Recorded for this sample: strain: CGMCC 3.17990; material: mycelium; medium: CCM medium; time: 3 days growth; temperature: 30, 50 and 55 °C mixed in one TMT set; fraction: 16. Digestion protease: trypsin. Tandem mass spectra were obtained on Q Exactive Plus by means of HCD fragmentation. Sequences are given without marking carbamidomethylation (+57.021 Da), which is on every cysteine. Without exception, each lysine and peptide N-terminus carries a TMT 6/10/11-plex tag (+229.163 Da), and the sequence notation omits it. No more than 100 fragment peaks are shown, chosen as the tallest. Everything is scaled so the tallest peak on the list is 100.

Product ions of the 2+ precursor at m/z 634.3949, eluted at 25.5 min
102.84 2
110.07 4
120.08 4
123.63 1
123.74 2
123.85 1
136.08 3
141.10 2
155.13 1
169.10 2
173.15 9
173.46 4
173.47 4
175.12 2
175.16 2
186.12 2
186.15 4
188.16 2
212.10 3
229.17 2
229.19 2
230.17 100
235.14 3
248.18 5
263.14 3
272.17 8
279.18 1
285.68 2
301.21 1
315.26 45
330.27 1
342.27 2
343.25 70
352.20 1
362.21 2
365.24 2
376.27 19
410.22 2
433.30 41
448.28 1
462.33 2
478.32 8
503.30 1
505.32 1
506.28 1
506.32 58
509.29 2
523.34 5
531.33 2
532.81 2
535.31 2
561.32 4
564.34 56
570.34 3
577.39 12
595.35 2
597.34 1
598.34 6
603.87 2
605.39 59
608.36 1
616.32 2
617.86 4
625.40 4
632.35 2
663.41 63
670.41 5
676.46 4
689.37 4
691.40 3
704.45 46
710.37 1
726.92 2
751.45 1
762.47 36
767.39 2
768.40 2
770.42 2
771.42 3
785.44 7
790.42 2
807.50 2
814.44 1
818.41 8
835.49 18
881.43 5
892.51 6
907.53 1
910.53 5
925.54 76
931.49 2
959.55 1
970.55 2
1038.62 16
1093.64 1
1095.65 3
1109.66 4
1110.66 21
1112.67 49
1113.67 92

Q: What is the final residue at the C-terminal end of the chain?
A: Lysine, symbol K.

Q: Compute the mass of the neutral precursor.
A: 1266.775 Da, calculated as (m/z − 1.00728) × 2.

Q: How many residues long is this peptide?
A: A total of 7 residues.

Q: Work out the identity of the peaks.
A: 376.27: y1 +K, 433.30: y2 +G, 564.34: y3 +M, 663.41: y4 +V, 762.47: y5 +V, 925.54: y6 +Y, 343.25: b1 +I, 506.32: b2 +Y, 605.39: b3 +V, 704.45: b4 +V, 835.49: b5 +M, 892.51: b6 +G, 315.26: a1, 478.32: a2, 577.39: a3, 676.46: a4, 807.50: a5, 235.14: int YV-CO, 263.14: int YV, 362.21: int YVV, 136.08: imm. Y, 230.17: cleaved tag

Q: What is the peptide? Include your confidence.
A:
#1 IYVVMGK (99%)

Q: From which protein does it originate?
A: Dehydrogenase-like protein (CTHT_0028640, G0S7S4, Chaetomium thermophilum), residues 190 to 196.